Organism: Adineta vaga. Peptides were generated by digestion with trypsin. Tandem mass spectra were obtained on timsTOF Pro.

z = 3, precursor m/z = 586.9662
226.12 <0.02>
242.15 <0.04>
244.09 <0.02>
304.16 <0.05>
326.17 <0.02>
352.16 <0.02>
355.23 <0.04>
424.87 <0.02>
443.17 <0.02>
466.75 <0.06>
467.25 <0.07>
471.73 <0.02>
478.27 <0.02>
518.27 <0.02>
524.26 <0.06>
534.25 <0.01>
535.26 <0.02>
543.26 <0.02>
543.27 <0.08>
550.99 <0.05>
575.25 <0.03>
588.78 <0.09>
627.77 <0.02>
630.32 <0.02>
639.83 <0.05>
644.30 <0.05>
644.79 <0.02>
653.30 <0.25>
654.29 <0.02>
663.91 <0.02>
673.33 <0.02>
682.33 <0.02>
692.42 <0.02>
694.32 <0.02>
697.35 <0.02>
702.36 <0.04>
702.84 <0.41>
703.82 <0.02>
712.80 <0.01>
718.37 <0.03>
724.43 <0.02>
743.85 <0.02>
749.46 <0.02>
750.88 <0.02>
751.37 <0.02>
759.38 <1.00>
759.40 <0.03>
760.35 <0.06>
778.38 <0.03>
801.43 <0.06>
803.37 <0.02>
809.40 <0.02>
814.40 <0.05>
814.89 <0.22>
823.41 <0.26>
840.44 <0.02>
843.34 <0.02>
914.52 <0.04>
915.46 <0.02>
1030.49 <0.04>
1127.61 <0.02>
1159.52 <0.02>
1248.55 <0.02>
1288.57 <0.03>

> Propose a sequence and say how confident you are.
{"IQLVEEDLERTEER": 0.99}

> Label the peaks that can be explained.
759.38 y(12)++, 702.84 y(11)++, 823.41 y(13)++, 653.30 y(10)++, 814.89 y(13)-NH3++, 588.78 y(9)++, 467.25 y(7)++ iso1, 524.26 y(8)++, 466.75 y(7)++, 644.30 y(10)-H2O++, 304.16 y(2), 814.40 y(13)-H2O++, 355.23 b(3), 1030.49 y(8)-NH3, 242.15 b(2), 1288.57 y(10)-NH3, 673.33 y(5)-NH3, 915.46 y(7)-NH3, 694.32 y(11)-NH3++, 1159.52 y(9)-NH3, 809.40 b(7)-H2O, 644.79 y(10)-NH3++, 534.25 y(4)